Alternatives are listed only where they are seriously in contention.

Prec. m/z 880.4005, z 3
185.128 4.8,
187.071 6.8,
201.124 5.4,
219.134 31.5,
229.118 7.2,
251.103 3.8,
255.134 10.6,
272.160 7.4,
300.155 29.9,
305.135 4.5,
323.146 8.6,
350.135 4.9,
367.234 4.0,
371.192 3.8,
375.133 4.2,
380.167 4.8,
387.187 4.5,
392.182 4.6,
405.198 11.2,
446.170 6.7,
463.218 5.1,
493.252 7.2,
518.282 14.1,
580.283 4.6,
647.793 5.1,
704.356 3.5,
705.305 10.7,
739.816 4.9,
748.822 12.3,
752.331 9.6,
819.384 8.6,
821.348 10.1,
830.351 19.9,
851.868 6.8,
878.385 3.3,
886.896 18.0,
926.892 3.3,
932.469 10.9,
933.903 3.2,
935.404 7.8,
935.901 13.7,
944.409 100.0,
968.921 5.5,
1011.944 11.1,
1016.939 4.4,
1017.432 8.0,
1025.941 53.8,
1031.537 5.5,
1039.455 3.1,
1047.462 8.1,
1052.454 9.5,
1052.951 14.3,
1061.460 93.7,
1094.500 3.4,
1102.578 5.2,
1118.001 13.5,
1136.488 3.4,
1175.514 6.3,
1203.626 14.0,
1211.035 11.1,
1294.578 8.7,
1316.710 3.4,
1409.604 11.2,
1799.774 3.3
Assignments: 219.134 is y_2 +LS; 405.198 is y_4 +N(deam)A; 518.282 is y_5 +I; 323.146 is b_3 +ANH; 380.167 is b_4 +G; 493.252 is b_5 +L; 580.283 is b_6 +S; 752.331 is b_8 +GD; 1094.500 is b_11 +ARD; 1294.578 is b_13 +EA; 647.793 is b_13^2; 1409.604 is b_14 +N(deam); 705.305 is b_14^2; 748.822 is b_15^2 +S; 830.351 is b_16^2 +Y; 886.896 is b_17^2 +L; 944.409 is b_18^2 +D; 1025.941 is b_19^2 +Y; 1061.460 is b_20^2 +A; 1118.001 is b_21^2 +I; 1175.514 is b_22^2 +N(deam); 1211.035 is b_23^2 +A; 201.124 is y_2-H2O; 272.160 is y_3-H2O; 387.187 is y_4-H2O; 305.135 is b_3-H2O; 739.816 is b_15-H2O^2; 821.348 is b_16-H2O^2; 878.385 is b_17-NH3^2; 935.404 is b_18-H2O^2; 935.901 is b_18-NH3^2; 1016.939 is b_19-H2O^2; 1017.432 is b_19-NH3^2; 1052.454 is b_20-H2O^2; 1052.951 is b_20-NH3^2; 185.128 is int. AI; 187.071 is int. DA; 229.118 is int. LD; 251.103 is int. SY; 300.155 is int. AIN(deam); 350.135 is int. DYA; 371.192 is int. AIN(deam)A; 392.182 is int. YLD; 463.218 is int. LDYA
Possible peptides: {"ANHGLSGDARDEAN(deam)SYLDYAIN(deam)ALS": 0.99}
Elemental formula: C111H167N31O44; Monoisotopic mass: 2638.1783 Da; Error: +0.5 ppm; Explained intensity: 83%; Bonds covered: 17 of 24; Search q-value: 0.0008; From protein: C-phycocyanin alpha subunit (cpcA, Q54715); Protein's organism: Synechocystis sp.; Residues the ladder does not order: A1-H3, G7-D8, A9-D11, E12-A13, L24-S25

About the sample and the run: The sample material stems from Synechocystis sp. PCC 6803 substr. GT-I. The sample: strain: PCC 6803 substrain GT-I; material: cells; medium: BG-11; setting: turbidostat photobioreactor, artificial day-night light regime, 7% CO2. Digestion: trypsin. The fragmentation method was HCD, and the measurements were made on Q Exactive HF.